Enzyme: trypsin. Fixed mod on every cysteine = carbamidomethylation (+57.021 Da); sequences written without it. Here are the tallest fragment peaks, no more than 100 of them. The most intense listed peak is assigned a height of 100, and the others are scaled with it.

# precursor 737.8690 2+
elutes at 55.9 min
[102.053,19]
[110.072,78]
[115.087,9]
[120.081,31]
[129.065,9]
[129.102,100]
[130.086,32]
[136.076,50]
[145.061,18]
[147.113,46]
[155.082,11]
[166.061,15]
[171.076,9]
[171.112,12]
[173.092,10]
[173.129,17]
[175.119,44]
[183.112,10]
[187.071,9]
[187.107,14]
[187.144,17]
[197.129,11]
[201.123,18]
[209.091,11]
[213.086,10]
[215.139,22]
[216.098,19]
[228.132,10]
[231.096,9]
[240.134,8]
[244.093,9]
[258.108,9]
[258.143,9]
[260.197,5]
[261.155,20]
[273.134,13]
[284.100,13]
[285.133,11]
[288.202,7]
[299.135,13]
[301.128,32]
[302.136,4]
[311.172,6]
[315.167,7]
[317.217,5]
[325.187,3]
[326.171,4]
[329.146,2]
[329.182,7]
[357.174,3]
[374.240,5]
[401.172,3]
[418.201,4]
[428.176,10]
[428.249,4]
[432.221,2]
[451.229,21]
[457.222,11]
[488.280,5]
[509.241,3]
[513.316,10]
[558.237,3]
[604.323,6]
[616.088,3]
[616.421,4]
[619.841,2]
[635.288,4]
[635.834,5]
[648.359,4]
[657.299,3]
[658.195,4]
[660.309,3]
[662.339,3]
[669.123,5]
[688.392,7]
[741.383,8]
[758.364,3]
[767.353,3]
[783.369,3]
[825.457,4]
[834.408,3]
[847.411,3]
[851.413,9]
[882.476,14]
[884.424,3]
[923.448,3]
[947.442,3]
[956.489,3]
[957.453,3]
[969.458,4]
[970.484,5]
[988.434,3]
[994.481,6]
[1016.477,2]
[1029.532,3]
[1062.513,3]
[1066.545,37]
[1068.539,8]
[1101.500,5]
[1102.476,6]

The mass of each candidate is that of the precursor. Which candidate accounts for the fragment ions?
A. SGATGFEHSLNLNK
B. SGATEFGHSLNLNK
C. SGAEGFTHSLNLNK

(B)
Matches among the b and y ions: 9 for A, 11 for B and 9 for C.

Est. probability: 99%
Fragment matches: {"147.113": "y1", "261.155": "y2", "374.240": "y3", "488.280": "y4", "688.392": "y6", "825.457": "y7", "882.476": "y8", "1029.532": "y9", "145.061": "b2", "216.098": "b3", "1101.500": "b11", "129.102": "y1-H2O", "130.086": "y1-NH3", "299.135": "b4-H2O", "428.176": "b5-H2O", "302.136": "int. ATE", "315.167": "int. SLN", "428.249": "int. SLNL", "102.053": "Imm-E", "110.072": "Imm-H", "120.081": "Imm-F"}